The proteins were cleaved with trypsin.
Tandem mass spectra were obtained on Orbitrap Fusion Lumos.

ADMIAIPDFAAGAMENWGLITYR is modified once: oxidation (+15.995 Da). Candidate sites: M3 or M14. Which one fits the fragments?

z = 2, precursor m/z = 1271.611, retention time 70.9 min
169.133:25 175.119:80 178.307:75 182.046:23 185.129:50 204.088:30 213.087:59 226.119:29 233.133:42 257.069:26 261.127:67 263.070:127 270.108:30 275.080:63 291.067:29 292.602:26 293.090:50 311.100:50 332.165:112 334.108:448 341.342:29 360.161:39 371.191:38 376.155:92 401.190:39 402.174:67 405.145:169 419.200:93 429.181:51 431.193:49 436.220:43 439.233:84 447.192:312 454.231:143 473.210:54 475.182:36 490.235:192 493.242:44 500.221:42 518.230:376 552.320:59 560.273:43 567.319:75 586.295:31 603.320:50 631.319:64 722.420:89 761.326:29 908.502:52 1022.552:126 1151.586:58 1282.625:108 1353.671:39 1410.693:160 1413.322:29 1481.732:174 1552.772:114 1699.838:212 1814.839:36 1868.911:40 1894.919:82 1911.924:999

ADM(ox)IAIPDFAAGAMENWGLITYR, with M3 as the site. The evidence from b3 at 334.108, b5 at 518.230 and y17 at 1911.924 fits M3 and not M14.

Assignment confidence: near certain, 99%
Peak annotations:
| m/z | ion |
|---|---|
| 175.119 | y1 |
| 439.233 | y3 |
| 552.320 | y4 |
| 722.420 | y6 |
| 908.502 | y7 |
| 1022.552 | y8 |
| 1151.586 | y9 |
| 1282.625 | y10 |
| 1353.671 | y11 |
| 1410.693 | y12 |
| 1481.732 | y13 |
| 1552.772 | y14 |
| 1699.838 | y15 |
| 1814.839 | y16 |
| 1911.924 | y17 |
| 334.108 | b3 |
| 447.192 | b4 |
| 518.230 | b5 |
| 631.319 | b6 |
| 1894.919 | y17-NH3 |
| 270.108 | b3-CH4SO |
| 429.181 | b4-H2O |
| 454.231 | b5-CH4SO |
| 500.221 | b5-H2O |
| 567.319 | b6-CH4SO |
| 419.200 | a4 |
| 490.235 | a5 |
| 603.320 | a6 |
| 185.129 | int IA |
| 213.087 | int PD |
| 233.133 | int M(ox)I-CO |
| 261.127 | int M(ox)I |
| 263.070 | int DM(ox) |
| 332.165 | int M(ox)IA |
| 376.155 | int DM(ox)I |
| 431.193 | int PDFA |